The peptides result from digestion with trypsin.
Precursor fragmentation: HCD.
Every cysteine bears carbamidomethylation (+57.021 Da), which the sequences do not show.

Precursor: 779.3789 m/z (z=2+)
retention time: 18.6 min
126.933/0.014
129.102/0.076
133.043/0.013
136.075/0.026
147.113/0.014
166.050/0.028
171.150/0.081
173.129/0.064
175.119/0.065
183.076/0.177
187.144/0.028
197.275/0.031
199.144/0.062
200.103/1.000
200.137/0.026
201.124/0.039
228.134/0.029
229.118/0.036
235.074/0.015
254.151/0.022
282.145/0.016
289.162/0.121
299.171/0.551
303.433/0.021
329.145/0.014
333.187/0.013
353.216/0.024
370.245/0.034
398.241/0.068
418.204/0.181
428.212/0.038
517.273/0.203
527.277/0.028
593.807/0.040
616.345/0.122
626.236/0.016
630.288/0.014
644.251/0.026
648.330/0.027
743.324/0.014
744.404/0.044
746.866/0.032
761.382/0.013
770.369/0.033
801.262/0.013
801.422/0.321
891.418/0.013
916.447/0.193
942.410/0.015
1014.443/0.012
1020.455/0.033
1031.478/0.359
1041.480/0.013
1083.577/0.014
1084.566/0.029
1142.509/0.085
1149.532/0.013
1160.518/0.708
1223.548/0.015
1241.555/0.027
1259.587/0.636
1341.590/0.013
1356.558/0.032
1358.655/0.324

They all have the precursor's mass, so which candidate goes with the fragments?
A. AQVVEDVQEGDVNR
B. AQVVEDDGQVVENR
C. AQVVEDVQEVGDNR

B, i.e. AQVVEDDGQVVENR. Matched b and y fragment ions: 12 for A, 18 for B and 12 for C.

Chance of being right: 0.99
Peak labels: 200.103 -> b2 | 1160.518 -> y10 | 1259.587 -> y11 | 299.171 -> b3 | 1031.478 -> y9 | 1358.655 -> y12 | 801.422 -> y7 | 517.273 -> y4 | 916.447 -> y8 | 418.204 -> y3 | 183.076 -> b2-NH3 | 616.345 -> y5 | 289.162 -> y2 | 1142.509 -> y10-H2O | 171.150 -> internal VV-CO | 398.241 -> b4 | 175.119 -> y1 | 199.144 -> internal VV | 744.404 -> y6 | 201.124 -> internal VE-CO | 229.118 -> internal VE | 370.245 -> a4 | 770.369 -> precursor-H2O++ | 228.134 -> internal QV | 527.277 -> b5 | 282.145 -> b3-NH3 | 942.410 -> b9 | 1041.480 -> b10 | 1014.443 -> y9-NH3